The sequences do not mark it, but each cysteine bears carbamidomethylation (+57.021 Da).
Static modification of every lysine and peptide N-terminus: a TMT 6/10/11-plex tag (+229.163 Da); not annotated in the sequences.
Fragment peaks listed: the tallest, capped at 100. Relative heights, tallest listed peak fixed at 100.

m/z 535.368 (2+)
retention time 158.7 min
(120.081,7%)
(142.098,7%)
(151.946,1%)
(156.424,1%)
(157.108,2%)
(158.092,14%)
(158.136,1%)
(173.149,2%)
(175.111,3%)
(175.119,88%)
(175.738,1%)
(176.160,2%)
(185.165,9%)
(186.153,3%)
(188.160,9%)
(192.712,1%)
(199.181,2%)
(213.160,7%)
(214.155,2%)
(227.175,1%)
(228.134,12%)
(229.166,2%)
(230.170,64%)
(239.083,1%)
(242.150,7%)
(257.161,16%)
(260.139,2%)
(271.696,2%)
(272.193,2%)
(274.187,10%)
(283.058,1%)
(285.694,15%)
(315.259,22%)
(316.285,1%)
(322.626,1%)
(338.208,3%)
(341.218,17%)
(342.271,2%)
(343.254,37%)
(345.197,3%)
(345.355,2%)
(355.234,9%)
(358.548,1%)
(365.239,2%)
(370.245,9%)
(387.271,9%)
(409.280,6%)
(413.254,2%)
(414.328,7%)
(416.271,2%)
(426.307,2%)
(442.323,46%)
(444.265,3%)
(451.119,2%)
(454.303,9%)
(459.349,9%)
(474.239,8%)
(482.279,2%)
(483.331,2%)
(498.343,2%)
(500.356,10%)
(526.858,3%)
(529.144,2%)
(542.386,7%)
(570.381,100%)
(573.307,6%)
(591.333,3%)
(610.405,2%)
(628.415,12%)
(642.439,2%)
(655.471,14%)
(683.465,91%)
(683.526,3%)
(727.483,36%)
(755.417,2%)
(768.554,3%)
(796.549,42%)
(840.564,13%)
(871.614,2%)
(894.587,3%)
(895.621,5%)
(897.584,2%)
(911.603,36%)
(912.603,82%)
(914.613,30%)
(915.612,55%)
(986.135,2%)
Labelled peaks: {"175.119": "y1+", "274.187": "y2+", "387.271": "y3+", "500.356": "y4+", "628.415": "y5+", "727.483": "y6+", "343.254": "b1+", "442.323": "b2+", "570.381": "b3+", "683.465": "b4+", "796.549": "b5+", "895.621": "b6+", "157.108": "y1-H2O+", "158.092": "y1-NH3+", "257.161": "y2-NH3+", "370.245": "y3-NH3+", "483.331": "y4-NH3+", "315.259": "a1+", "414.328": "a2+", "542.386": "a3+", "655.471": "a4+", "768.554": "a5+", "526.858": "prec-NH3++", "185.165": "int LV-CO", "199.181": "int LL-CO", "213.160": "int LV", "214.155": "int QL-CO", "227.175": "int LL", "228.134": "int VQ", "242.150": "int QL", "341.218": "int VQL", "355.234": "int QLL", "454.303": "int VQLL", "230.170": "intact tag"}
ID: LVQLLVR
Match confidence: very strong
Calculated mass: 1068.7222 Da
Backbone bonds with an ion: 6 of 6
Measured neutral mass: 1068.721 Da
Order not shown by the fragments: none

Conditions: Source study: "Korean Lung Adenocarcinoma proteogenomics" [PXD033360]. Origin (species): Homo sapiens. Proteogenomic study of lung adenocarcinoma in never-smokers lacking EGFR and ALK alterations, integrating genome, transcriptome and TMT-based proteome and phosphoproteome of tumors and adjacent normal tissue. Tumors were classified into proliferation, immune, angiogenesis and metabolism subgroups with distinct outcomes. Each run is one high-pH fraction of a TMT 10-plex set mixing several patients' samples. Experimental condition: material: lung tissue; clinical group: never-smoker lung adenocarcinoma without EGFR or ALK alteration; extract: tryptic peptides, high-pH reversed-phase fraction, global proteome; fraction: 7. Digestion: trypsin. Tandem mass spectra were obtained on Q Exactive by means of HCD fragmentation.